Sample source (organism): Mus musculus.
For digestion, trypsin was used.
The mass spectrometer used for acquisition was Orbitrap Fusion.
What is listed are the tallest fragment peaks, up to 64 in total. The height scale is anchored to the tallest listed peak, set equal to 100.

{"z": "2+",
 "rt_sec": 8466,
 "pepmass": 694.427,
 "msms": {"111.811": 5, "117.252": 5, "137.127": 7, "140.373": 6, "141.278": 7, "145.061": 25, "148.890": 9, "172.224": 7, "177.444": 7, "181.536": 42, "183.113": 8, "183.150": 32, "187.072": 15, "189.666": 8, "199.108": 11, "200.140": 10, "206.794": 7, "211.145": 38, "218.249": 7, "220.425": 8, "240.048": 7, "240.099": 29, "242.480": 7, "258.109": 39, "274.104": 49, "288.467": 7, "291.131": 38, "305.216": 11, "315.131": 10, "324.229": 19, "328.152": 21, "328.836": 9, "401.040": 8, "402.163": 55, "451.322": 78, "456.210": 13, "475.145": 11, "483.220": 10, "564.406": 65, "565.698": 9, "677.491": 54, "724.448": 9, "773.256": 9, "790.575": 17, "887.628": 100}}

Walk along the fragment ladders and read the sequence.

For precursor m/z 694.427 and charge 2+: neutral mass 1386.839 Da.

y series | from C-terminus | start H2O + H+ (19.018):
y1 451.322: +432.304 = K(+304.21)
y2 564.406: +113.084 = L/I
y3 677.491: +113.085 = L/I
y4 790.575: +113.084 = L/I
y5 887.628: +97.053 = P
Remaining mass between the last y ion and MH+: 500.22 = residues not identified by this step

b ladder as read from the N-terminus, with a proton (1.007) as the base:
b2 145.061: +144.054 = a gap that may be G + S (this step gives no order)
b3 274.104: +129.043 = E
b4 402.163: +128.059 = Q

b 402.163 plus y 887.628 differs from the neutral mass plus two protons by 99.06 = V

What the steps support is <gap 144.054>EQVPLLLK(+304.21); they leave the rest open. I and L are not distinguished.

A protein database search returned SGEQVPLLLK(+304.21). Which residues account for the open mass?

SG accounts for the 144.054 gap (calc. 144.053).
Its calculated mass is 1386.841 Da, and the precursor gives 1386.839.

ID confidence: 99%
Peak labels: y1 at 451.32, y2 at 564.41, y3 at 677.49, y4 at 790.58, y5 at 887.63, b2 at 145.06, b3 at 274.10, b4 at 402.16, b5-H2O at 483.22, int(PL-CO) at 183.15, int(GE) at 187.07, int(PL) at 211.15, int(EQ-H2O) at 240.10, int(EQ) at 258.11, int(GEQ) at 315.13, int(PLL) at 324.23, intact tag at 305.22